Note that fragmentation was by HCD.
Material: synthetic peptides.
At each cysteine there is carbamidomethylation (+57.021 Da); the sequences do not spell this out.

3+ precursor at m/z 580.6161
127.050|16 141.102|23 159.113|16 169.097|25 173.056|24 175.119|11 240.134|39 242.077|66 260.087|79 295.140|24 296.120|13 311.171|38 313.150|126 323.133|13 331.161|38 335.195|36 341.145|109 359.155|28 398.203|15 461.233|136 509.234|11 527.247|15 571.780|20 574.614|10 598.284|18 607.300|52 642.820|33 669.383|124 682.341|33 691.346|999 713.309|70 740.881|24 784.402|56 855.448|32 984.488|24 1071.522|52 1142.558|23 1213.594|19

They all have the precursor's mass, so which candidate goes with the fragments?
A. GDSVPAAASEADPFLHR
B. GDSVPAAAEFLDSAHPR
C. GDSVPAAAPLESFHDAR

A

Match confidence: near certain, 99%
Fragment annotation:
* 691.35 = y13²⁺
* 669.38 = y5
* 341.15 = b4-H2O
* 260.09 = b3
* 242.08 = b3-H2O
* 784.40 = y6
* 1071.52 = y9
* 607.30 = y11²⁺
* 240.13 = internal PAA
* 311.17 = internal PAAA
* 331.16 = a4
* 335.20 = y5²⁺
* 642.82 = y12²⁺
* 682.34 = y13-H2O²⁺
* 855.45 = y7
* 359.16 = b4
* 169.10 = internal PA
* 740.88 = y14²⁺
* 173.06 = b2
* 984.49 = y8
* 141.10 = internal PA-CO
* 1142.56 = y10
* 571.78 = y10²⁺
* 1213.59 = y11
* 598.28 = b7
* 527.25 = b6
* 398.20 = internal PAAAS
* 509.23 = b6-H2O
* 175.12 = y1
* 574.61 = precursor-H2O³⁺